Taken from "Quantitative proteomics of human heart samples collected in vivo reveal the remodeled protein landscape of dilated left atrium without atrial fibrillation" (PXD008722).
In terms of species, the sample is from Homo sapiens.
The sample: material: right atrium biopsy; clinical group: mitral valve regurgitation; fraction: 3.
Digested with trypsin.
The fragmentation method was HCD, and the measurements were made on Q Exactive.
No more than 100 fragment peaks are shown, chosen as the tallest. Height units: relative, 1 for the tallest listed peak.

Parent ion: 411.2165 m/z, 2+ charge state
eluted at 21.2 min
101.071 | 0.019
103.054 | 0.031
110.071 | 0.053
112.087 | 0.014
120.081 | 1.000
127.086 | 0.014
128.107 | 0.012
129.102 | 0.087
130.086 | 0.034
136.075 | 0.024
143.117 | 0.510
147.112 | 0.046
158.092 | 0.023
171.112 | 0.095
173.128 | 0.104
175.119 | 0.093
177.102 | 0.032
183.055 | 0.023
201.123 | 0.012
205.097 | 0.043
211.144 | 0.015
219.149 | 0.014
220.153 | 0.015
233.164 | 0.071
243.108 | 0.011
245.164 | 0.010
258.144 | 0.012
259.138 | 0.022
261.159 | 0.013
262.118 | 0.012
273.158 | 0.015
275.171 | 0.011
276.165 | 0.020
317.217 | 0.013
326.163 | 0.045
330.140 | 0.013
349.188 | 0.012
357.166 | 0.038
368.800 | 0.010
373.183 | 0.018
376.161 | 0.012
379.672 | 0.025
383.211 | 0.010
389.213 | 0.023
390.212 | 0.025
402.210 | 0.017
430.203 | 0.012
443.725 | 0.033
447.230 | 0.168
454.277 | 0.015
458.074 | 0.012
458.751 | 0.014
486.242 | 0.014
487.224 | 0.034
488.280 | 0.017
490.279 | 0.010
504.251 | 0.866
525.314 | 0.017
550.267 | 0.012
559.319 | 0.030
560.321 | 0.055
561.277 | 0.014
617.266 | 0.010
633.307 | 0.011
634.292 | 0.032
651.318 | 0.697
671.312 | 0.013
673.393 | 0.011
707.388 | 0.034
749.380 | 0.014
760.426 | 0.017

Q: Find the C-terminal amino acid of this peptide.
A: Arginine, R.

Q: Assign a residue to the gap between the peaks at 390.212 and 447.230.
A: They sit 57.018 apart, and that matches glycine (G) (residue mass 57.021).

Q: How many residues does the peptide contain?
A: 8 residues in total.

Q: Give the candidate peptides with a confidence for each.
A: GLFGGNTR (confidence 99%)

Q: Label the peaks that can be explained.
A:
  175.119 y1
  276.165 y2
  390.212 y3
  447.230 y4
  504.251 y5
  651.318 y6
  326.163 y6(2+)
  171.112 b2
  158.092 y1-17
  259.138 y2-17
  373.183 y3-17
  430.203 y4-17
  486.242 y5-18
  487.224 y5-17
  633.307 y6-18
  634.292 y6-17
  143.117 a2
  402.210 precursor-18(2+)
  177.102 int(FG-28)
  205.097 int(FG)
  233.164 int(LF-28)
  261.159 int(LF)
  262.118 int(FGG)
  330.140 int(GGNT)
  376.161 int(FGGN)
  112.087 Imm-R-17
  120.081 Imm-F

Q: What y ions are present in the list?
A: y1, y2, y3, y4, y5 and y6.

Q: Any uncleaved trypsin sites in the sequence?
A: Missed sites: 0.

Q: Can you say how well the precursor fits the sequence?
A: Expected m/z 411.2169; deviation -0.9 ppm.